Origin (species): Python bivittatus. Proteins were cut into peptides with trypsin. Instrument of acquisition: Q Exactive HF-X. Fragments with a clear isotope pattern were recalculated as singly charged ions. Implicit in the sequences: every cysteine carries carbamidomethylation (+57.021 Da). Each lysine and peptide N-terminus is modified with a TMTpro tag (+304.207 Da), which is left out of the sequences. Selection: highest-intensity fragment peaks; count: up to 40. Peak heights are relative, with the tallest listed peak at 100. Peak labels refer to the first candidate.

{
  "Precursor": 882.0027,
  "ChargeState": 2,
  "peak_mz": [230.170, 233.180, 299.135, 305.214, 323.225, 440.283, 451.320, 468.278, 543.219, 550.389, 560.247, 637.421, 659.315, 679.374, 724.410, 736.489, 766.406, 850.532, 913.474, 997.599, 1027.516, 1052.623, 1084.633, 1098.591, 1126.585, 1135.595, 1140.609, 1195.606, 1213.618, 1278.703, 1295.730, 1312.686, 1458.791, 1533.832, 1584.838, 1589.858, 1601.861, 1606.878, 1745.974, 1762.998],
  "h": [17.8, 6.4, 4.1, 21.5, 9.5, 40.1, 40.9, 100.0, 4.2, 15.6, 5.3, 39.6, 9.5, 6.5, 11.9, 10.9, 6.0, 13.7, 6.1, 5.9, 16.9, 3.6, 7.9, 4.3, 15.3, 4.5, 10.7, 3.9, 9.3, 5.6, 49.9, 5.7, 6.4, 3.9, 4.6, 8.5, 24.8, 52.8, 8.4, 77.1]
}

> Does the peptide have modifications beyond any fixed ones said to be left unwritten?
No.

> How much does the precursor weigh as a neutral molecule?
1761.991 Da, obtained as 2 × (m/z − 1.00728).

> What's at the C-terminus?
Lysine (K)

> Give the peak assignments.
m/z 451.320: y1 +K
m/z 550.389: y2 +V
m/z 637.421: y3 +S
m/z 736.489: y4 +V
m/z 850.532: y5 +N
m/z 997.599: y6 +F
m/z 1084.633: y7 +S
m/z 1295.730: y9 +PN
m/z 468.278: b1 +Y
m/z 679.374: b3 +PN
m/z 766.406: b4 +S
m/z 913.474: b5 +F
m/z 1027.516: b6 +N
m/z 1126.585: b7 +V
m/z 1213.618: b8 +S
m/z 1312.686: b9 +V
m/z 1278.703: y9-NH3
m/z 1195.606: b8-H2O
m/z 440.283: a1
m/z 1098.591: a7
m/z 1762.998: prec
m/z 299.135: internal PNS
m/z 560.247: internal PNSFN
m/z 659.315: internal PNSFNV
m/z 305.214: intact tag

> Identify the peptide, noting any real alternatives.
- YPNSFNVSVK [0.99]

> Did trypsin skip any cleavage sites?
The peptide contains none.

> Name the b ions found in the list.
b1, b3, b4, b5, b6, b7, b8 and b9.

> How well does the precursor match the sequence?
Using the theoretical m/z of 882.0028, one obtains an error of -0.1 ppm.

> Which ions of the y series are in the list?
y1, y2, y3, y4, y5, y6, y7 and y9.